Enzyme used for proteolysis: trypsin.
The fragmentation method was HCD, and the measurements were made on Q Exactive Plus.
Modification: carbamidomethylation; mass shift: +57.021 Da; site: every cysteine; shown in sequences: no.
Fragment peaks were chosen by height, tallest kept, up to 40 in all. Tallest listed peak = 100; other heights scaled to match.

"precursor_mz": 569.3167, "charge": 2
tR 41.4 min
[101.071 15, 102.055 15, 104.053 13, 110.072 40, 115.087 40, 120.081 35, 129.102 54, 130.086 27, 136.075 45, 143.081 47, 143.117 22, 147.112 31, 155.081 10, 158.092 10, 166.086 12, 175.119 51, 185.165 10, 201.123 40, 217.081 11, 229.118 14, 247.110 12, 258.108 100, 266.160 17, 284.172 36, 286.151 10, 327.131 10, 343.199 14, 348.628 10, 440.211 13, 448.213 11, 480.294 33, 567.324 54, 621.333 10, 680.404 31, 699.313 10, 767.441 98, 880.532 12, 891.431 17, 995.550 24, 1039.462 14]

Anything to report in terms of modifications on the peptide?
The answer is no.

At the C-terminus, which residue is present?
The residue is lysine (K).

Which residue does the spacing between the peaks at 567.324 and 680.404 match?
The interval measures 113.080 and matches leucine or isoleucine (L/I), residue mass 113.084.

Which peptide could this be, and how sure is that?
AADLSISPVHK (confidence 0.99)

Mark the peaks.
immonium H = 110.072; a(2) = 115.087; y(1)-H2O = 129.102; y(1)-NH3 = 130.086; b(2) = 143.081; y(1) = 147.112; int LS = 201.123; int DL = 229.118; b(3) = 258.108; y(2)-H2O = 266.160; y(2) = 284.172; b(5)-H2O = 440.211; y(4) = 480.294; y(5) = 567.324; y(6) = 680.404; y(7) = 767.441; y(8) = 880.532; y(9) = 995.550

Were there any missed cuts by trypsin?
No site was missed.